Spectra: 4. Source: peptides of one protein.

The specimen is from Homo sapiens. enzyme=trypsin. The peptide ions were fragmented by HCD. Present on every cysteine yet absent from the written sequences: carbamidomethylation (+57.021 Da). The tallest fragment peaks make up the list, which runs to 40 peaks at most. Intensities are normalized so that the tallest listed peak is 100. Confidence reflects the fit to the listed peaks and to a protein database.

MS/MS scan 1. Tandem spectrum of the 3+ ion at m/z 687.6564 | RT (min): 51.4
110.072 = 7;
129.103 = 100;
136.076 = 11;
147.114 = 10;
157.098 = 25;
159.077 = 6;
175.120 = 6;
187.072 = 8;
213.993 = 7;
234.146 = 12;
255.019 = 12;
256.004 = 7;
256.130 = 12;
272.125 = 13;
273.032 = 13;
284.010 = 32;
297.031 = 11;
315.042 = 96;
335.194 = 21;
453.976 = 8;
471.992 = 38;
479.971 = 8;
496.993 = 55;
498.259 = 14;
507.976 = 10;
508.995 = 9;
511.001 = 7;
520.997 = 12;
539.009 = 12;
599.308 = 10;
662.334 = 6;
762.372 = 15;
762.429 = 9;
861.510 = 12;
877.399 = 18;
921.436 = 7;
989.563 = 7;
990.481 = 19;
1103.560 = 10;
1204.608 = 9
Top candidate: GVDAETM[Oxidation]HTLLDYTYTSK (0.99)
Ions assigned:
imm(H) 110.072
a2 129.103
imm(Y) 136.076
y1 147.114
b2 157.098
int DA-CO 159.077
int DA 187.072
y2 234.146
b3 272.125
y3 335.194
y4 498.259
y5 599.308
y11-H2O++ 662.334
y6 762.372
y7 877.399
y8 990.481
y9 1103.560
y10 1204.608

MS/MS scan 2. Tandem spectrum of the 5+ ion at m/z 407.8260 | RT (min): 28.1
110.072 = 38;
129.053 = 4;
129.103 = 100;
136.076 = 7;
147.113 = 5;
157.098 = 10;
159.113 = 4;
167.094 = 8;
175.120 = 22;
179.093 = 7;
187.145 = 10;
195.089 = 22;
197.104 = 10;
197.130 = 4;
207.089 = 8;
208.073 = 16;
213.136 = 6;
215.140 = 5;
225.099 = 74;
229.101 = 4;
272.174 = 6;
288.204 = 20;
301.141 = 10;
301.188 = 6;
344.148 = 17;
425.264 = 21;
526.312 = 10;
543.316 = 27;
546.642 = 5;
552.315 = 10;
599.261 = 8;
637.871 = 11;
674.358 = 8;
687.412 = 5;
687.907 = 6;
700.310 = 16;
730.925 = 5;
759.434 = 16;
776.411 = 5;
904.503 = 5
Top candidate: GVSHHGSVTIRKSYTHIR (0.99)
Ions assigned:
imm(H) 110.072
a2 129.103
imm(Y) 136.076
b2 157.098
int HG-CO 167.094
y1 175.120
int TI-CO 187.145
int HG 195.089
int SH-CO 197.104
int TI-H2O 197.130
int SH-H2O 207.089
y3++ 213.136
int TI 215.140
int SH 225.099
y2 288.204
y3 425.264
y4 526.312
y14+++ 552.315
y10++ 637.871
y11++ 687.412
y12++ 730.925
y13++ 759.434
y6 776.411
y7 904.503

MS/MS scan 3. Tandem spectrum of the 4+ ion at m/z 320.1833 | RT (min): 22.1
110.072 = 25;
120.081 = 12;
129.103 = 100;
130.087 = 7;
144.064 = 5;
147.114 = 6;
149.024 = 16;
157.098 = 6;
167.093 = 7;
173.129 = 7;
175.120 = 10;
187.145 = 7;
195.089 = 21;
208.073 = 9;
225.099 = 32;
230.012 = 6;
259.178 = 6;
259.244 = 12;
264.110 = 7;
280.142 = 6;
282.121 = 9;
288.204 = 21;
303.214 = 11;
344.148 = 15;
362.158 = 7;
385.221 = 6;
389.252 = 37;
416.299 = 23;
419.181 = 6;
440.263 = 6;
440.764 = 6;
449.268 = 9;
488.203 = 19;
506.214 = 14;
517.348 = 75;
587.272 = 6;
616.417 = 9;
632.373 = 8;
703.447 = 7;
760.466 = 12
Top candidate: GVSHHGSVTIRK (0.99)
Ions assigned:
imm(H) 110.072
a2 129.103
y1-NH3 130.087
y1 147.114
b2 157.098
int HG-CO 167.093
int HG 195.089
int SH 225.099
y4++ 259.178
int HGS-H2O 264.110
int HGS 282.121
y2 303.214
int SHH-H2O 344.148
int SHH 362.158
y3 416.299
int SHHG 419.181
y8-H2O++ 440.263
y8-H2O++ M+1 440.764
y8++ 449.268
y4 517.348
y5 616.417
y6 703.447
y7 760.466

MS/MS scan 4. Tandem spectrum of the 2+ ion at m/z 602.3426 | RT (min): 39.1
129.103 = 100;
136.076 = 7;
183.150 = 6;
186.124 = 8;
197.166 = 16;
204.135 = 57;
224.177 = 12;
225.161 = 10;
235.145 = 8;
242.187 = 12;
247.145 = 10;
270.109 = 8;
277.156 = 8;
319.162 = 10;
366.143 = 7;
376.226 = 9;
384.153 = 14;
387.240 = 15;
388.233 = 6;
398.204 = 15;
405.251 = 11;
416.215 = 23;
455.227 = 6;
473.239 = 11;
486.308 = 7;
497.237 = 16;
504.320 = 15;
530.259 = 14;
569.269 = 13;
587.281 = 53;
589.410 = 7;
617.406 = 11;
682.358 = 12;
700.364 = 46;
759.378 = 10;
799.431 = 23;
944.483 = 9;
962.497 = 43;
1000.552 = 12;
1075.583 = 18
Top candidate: KLYVIGGGPN[Deamidated]GK (0.99)
Ions assigned:
y1-H2O 129.103
imm(Y) 136.076
y2-H2O 186.124
y2 204.135
b2-H2O 224.177
b2-NH3 225.161
b2 242.187
int GPN[Deamidated] 270.109
int LY 277.156
y3 319.162
int LYV 376.226
b3-H2O 387.240
y4-H2O 398.204
b3 405.251
y4 416.215
y5 473.239
b4-H2O 486.308
b4 504.320
y6 530.259
y7 587.281
a5 589.410
b5 617.406
y8 700.364
y9 799.431
y10 962.497
b10 1000.552
y11 1075.583

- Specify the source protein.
  Kelch-like protein 6 (KLHL6, Q8WZ60).

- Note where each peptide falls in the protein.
  GVDAETMHTLLDYTYTSK (117-134), KLYVIGGGPNGK (469-480), GVSHHGSVTIRK (595-606), GVSHHGSVTIRKSYTHIR (595-612).

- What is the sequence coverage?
  They cover 48 of 621 residues (8%).